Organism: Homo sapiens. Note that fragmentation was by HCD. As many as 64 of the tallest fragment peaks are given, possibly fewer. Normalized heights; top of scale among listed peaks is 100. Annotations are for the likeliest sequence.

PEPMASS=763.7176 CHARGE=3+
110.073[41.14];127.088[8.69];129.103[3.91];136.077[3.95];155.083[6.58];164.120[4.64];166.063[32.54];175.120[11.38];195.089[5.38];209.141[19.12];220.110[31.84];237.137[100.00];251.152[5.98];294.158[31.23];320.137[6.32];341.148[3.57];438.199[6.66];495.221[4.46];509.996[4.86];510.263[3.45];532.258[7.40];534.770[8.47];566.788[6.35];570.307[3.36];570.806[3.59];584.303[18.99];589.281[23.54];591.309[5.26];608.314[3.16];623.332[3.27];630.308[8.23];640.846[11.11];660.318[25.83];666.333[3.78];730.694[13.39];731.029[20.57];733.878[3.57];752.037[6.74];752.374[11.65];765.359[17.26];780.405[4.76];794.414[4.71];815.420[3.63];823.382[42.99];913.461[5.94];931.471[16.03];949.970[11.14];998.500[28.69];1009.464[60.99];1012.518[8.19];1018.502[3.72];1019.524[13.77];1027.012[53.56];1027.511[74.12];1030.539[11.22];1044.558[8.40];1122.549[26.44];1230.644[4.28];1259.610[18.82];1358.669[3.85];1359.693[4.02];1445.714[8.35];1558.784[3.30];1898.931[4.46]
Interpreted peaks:
ion	m/z
y1	175.12
y4	532.26
y5	589.28
y6	660.32
y7	823.38
y8	1009.46
y9	1122.55
y10	1259.61
y10++	630.31
y11	1358.67
y12	1445.71
y13	1558.78
y16	1898.93
y16++	949.97
y17++	998.50
y18++	1027.01
y19+++	730.69
b2	237.14
b3	294.16
b9	931.47
b10	1030.54
b11++	584.30
b12++	640.85
b14++	815.42
y18-NH3++	1018.50
b9-H2O	913.46
a2	209.14
int GP-CO	127.09
int GP	155.08
int HG	195.09
int HL	251.15
int PQD	341.15
int PPQD	438.20
imm. H	110.07
imm. Y	136.08
y19+++ iso1	731.03
y18++ iso1	1027.51
First choice: VHGPPQDLSVHLWYAGPMER (confidence 0.99)
Modified residues: none | Elemental formula: C104H153N29O28S | Calculated mass: 2288.1161 Da | Error: +6.5 ppm | Intensity explained: 78% | Bonds covered: 15 of 19 | Observed mass: 2288.131 Da